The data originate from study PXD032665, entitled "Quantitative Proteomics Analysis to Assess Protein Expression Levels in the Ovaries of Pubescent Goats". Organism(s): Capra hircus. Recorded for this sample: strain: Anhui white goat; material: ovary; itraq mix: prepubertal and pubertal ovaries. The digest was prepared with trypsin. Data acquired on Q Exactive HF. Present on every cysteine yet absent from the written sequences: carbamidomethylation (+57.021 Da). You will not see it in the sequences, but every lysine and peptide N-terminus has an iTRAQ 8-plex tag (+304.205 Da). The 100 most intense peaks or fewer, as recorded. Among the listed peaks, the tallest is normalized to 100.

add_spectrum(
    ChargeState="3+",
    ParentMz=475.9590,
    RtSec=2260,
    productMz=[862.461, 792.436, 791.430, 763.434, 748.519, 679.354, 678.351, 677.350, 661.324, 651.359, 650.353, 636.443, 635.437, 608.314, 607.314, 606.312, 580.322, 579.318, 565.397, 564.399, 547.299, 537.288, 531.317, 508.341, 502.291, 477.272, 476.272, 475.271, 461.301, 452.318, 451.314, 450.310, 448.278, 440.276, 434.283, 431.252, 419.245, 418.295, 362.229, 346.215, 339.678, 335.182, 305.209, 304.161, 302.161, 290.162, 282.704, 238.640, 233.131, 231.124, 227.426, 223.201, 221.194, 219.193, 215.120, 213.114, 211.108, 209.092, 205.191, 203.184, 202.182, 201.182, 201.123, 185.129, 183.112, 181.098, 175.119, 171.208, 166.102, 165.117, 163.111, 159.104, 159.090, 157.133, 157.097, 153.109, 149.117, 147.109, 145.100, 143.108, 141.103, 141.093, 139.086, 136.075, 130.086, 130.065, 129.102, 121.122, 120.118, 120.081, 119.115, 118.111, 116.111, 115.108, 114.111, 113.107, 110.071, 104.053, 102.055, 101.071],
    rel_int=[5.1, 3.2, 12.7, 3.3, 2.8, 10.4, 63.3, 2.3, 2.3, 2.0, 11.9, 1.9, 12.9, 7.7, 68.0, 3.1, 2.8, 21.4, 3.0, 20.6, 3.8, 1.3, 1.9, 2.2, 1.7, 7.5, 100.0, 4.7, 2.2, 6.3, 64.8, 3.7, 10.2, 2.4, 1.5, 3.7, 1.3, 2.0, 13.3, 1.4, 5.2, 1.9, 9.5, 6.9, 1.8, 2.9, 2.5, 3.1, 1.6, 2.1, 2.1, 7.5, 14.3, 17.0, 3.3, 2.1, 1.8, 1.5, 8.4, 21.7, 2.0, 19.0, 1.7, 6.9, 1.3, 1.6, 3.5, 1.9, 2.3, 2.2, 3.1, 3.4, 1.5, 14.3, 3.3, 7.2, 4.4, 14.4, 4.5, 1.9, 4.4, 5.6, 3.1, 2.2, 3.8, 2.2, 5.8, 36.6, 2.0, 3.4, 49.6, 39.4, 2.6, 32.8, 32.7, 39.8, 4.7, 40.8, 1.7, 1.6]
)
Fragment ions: y(1) +K (451.314), y(2) +I (564.399), y(2) 2+ (282.704), y(3) +A (635.437), y(4) +L (748.519), b(1) +G (362.229), b(3) +NM (607.314), b(4) +A (678.351), b(5) +L (791.430), b(6) +A (862.461), b(4)-NH3 (661.324), a(2) (448.278), a(3) (579.318), a(4) (650.353), a(5) (763.434), int. AL-CO (157.133), int. AL (185.129), imm. M (104.053), tag ion (305.209), reporter ion (113.107), reporter ion (114.111), reporter ion (115.108), reporter ion (116.111), reporter ion (118.111), reporter ion (119.115), reporter ion (120.118), reporter ion (121.122), y(1) M+1 (452.318), y(2) M+1 (565.397), a(3) M+1 (580.322), b(3) M+1 (608.314), y(3) M+1 (636.443), a(4) M+1 (651.359), b(4) M+1 (679.354), b(5) M+1 (792.436)
Best candidate: GNMALAIK [confident]
Molecular formula: C49[13C]14H112N16[15N]2O16S | Calculated mass: 1424.8635 Da | Matched intensity: 64% | Bond coverage: 6 of 7 | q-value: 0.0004 | Measured neutral mass: 1424.855 Da | Order not shown by the fragments: N2-M3